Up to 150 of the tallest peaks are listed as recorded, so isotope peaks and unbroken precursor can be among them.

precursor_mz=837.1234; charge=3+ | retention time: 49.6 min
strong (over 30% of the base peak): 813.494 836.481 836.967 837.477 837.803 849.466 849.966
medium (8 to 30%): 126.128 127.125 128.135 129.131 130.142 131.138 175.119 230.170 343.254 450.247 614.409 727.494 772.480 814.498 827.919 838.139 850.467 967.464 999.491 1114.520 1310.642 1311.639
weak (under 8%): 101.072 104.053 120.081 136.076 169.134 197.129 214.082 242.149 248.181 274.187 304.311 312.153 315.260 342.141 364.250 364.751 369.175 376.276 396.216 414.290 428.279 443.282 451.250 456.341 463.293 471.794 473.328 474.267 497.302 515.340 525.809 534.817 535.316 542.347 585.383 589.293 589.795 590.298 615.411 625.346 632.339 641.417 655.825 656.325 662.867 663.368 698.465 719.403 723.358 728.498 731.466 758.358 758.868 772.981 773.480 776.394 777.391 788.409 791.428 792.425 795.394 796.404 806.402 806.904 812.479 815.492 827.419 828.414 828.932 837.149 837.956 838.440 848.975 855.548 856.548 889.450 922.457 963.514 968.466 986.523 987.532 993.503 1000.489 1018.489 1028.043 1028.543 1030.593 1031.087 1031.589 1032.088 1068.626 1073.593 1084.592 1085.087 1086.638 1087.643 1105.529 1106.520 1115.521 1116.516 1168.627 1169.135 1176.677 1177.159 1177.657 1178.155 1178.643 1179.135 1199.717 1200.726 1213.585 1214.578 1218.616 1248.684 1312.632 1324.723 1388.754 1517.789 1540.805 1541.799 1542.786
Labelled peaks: 101.072: Q immonium, 120.081: F immonium, 126.128: tag reporter, 127.125: tag reporter, 128.135: tag reporter, 129.131: tag reporter, 130.142: tag reporter, 131.138: tag reporter, 136.076: Y immonium, 175.119: y1, 230.170: whole tag, 274.187: y2, 312.153: internal PVD, 369.175: internal PVDG, 414.290: b2, 515.340: b3, 614.409: b4, 615.411: b4 isotope, 632.339: y5, 655.825: y11 2+, 656.325: y11 2+ isotope, 727.494: b5, 728.498: b5 isotope, 795.394: y6, 796.404: y6 isotope, 827.919: y15 2+, 828.414: y15 2+ isotope, 855.548: b6, 856.548: b6 isotope, 999.491: y8, 1000.489: y8 isotope, 1068.626: b9-H2O, 1086.638: b9, 1087.643: b9 isotope, 1114.520: y9, 1115.521: y9 isotope, 1116.516: y9 2nd isotope, 1199.717: b10, 1200.726: b10 isotope, 1213.585: y10, 1214.578: y10 isotope, 1310.642: y11, 1311.639: y11 isotope, 1312.632: y11 2nd isotope
Match: (+229.16)-AITVLQSSGLPVDGFYTQEVR (95%)
Modified residues: a TMT 6/10/11-plex tag on the N-terminus
Theoretical neutral mass: 2508.3427 Da
Precursor mass error: +2.3 ppm
Explained intensity: 27%
Protein: Nucleoside-triphosphatase, cancer-related (Ntpcr, A0A8I6GIM3)
Protein's organism: Rattus norvegicus
Neutral mass: 2508.348 Da
Stretches of unproven order: A1-I2, S7-G9, G14-F15, T17-E19

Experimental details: Source organism: Rattus norvegicus. Sample conditions: material: adenohypophysis; multiplexed conditions: negative control and GnRH (gonadorelin) treated. Digest: trypsin. Instrument and fragmentation method: Q Exactive HF, HCD.